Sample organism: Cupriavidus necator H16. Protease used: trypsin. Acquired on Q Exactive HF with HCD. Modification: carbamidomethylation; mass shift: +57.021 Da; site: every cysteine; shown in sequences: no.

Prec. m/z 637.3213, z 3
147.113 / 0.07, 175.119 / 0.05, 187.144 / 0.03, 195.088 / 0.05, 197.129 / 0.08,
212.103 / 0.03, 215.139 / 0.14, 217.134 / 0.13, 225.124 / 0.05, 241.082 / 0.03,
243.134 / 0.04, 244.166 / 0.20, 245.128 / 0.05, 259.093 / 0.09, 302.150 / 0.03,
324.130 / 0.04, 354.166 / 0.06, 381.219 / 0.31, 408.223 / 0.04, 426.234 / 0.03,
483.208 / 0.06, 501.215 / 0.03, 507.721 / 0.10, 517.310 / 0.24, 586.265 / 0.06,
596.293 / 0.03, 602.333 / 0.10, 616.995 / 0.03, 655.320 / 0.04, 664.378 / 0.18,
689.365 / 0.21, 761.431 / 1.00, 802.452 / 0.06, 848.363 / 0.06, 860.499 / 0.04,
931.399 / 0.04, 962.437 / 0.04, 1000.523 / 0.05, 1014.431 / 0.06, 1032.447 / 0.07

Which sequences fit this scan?
NPTLCFDTTVPFGLTAR
How sure: secure

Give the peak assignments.
y7 (761.431); y7^2+ (381.219); y5 (517.310); y6 (664.378); int. TL (215.139); int. PF-CO (217.134); int. VP (197.129); b9-H2O (1032.447); b5 (586.265); b7 (848.363); int. PF (245.128); y1 (175.119); b4-H2O (408.223); b8-H2O (931.399); y8 (860.499); b4 (426.234); int. TL-CO (187.144); int. PFG (302.150); b2 (212.103)

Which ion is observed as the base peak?
mz=761.431; ion=y7; description=the last 7 residues (PFGLTAR), charge 1+

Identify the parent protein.
ABC transporter substrate-binding protein (H16_A3688, Q0K5H6), residues 122 to 138.